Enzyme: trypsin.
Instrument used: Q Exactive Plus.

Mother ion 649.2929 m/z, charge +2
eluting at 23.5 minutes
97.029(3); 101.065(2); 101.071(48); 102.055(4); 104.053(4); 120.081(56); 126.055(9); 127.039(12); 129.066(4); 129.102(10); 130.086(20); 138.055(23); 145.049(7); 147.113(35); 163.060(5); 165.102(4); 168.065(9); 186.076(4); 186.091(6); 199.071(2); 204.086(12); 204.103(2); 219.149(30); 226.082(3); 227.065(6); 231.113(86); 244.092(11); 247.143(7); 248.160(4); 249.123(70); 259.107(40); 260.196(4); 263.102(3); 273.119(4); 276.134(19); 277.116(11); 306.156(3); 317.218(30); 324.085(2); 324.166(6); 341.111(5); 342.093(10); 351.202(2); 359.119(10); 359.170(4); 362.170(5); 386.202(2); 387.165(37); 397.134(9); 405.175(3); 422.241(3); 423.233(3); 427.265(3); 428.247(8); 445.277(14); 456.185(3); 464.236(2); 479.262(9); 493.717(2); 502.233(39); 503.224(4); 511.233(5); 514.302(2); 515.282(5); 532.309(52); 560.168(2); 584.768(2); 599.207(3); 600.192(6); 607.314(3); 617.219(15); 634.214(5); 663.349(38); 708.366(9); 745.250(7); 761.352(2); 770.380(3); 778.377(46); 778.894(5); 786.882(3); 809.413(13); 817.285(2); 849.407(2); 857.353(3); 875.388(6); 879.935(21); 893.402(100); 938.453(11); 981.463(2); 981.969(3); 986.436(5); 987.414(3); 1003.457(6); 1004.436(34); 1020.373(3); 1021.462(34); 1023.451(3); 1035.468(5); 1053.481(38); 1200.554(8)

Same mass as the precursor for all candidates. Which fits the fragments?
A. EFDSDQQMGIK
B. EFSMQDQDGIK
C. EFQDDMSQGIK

The answer is C.

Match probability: 99%
What each peak is: imm. Q at 101.07; a1 at 102.06; imm. M at 104.05; imm. F at 120.08; y1-H2O at 129.10; y1-NH3 at 130.09; y1 at 147.11; QD internal at 244.09; a2 at 249.12; b2-H2O at 259.11; y2 at 260.20; SQG internal at 273.12; FQ internal at 276.13; b2 at 277.12; y3 at 317.22; QDD internal at 359.12; SQGI internal at 386.20; b3-H2O at 387.17; b3 at 405.18; y4-H2O at 427.27; y4-NH3 at 428.25; y4 at 445.28; y9-H2O^2 at 502.23; y9^2 at 511.23; y5-H2O at 514.30; y5-NH3 at 515.28; y5 at 532.31; y10^2 at 584.77; b5-H2O at 617.22; y6 at 663.35; y7-NH3 at 761.35; y7 at 778.38; y8-H2O at 875.39; y8 at 893.40; y9-H2O at 1003.46; y9-NH3 at 1004.44; b9-H2O at 1020.37; y9 at 1021.46